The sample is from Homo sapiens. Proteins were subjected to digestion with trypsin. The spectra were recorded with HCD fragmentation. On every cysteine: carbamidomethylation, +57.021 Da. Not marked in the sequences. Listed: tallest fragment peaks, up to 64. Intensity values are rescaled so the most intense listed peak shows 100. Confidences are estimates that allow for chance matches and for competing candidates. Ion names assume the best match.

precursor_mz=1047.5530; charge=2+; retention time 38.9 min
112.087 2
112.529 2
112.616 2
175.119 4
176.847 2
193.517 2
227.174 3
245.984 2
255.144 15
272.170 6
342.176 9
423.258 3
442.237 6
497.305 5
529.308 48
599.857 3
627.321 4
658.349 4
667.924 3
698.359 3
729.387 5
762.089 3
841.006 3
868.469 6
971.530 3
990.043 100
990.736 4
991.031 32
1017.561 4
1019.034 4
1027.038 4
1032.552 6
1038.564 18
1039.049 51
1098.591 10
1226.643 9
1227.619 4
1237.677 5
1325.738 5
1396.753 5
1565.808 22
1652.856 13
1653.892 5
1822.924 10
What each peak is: 175.119 y1+ +R, 272.170 y2+ +P, 529.308 y5+ +GLS, 658.349 y6+ +E, 729.387 y7+ +A, 1098.591 y10+ +QLQ, 1226.643 y11+ +Q, 1325.738 y12+ +V, 1396.753 y13+ +A, 1652.856 y16+ +GQA, 990.043 y19++ +VAR, 442.237 b4+, 627.321 b6+ +GQ, 698.359 b7+ +A, 868.469 b9+ +AV, 1237.677 b12+ +QQL, 1565.808 b15+ +QAE, 1822.924 b18+ +GLS, 255.144 y2-NH3+, 342.176 y3-NH3+, 1038.564 p-H2O++, 1039.049 p-NH3++, 112.087 Imm-R-NH3
Proposed sequence: DVARGQAAVQQLQAEGLSPR 99%
Mods: none
Calculated mass: 2093.0978 Da
Error: -3.0 ppm
Share of listed intensity explained: 78%
Bond coverage: 13 of 19
Protein match: Carbonyl reductase [NADPH] 3 (CBR3, O75828)
Precursor neutral mass: 2093.091 Da
Order taken from the database: V2-R4, G5-Q6, Q11-L12, G16-S18